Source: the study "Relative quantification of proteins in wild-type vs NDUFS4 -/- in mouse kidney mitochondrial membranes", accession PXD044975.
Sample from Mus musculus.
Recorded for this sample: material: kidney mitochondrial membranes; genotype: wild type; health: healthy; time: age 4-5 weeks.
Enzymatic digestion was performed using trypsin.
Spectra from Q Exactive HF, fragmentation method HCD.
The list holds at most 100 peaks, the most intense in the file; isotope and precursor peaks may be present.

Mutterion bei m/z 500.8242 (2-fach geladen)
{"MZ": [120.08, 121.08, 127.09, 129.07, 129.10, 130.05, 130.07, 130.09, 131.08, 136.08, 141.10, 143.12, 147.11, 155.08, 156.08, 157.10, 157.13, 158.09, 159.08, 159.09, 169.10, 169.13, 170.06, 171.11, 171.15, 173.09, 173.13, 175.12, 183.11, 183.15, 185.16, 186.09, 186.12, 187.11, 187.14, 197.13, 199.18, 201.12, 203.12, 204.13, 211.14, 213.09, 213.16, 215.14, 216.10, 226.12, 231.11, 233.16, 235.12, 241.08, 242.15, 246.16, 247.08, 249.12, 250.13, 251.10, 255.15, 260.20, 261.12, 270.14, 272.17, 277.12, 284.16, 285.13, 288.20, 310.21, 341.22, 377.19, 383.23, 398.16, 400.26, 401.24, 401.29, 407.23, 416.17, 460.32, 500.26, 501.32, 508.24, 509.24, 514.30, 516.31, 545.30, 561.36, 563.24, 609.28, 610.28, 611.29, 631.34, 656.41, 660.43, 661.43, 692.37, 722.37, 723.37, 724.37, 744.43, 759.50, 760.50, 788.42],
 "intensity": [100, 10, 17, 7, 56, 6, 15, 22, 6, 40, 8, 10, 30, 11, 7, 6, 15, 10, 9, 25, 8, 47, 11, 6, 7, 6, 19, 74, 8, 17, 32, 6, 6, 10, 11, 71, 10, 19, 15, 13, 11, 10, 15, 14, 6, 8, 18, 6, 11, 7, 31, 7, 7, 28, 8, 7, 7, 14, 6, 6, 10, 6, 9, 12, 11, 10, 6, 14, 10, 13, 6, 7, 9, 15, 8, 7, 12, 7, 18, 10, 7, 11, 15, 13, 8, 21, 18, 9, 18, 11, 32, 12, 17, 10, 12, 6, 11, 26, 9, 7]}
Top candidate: GAIVVTSLIK - probable
Formula: C46H85N11O13
Precursor mass error: +1.0 ppm
Share of listed intensity explained: 18%
Bonds covered: 7 of 9
Organism: Mus musculus
Observed mass: 999.634 Da
Order not shown by the fragments: G1-A2, S7-L8
Fragment assignments:
129.10,y1-H2O
660.43,y6
242.15,b3
147.11,y1
759.50,y7
130.09,y1-NH3
260.20,y2
561.36,y5
661.43,y6 isotope
760.50,y7 isotope
129.07,b2
460.32,y4
341.22,b4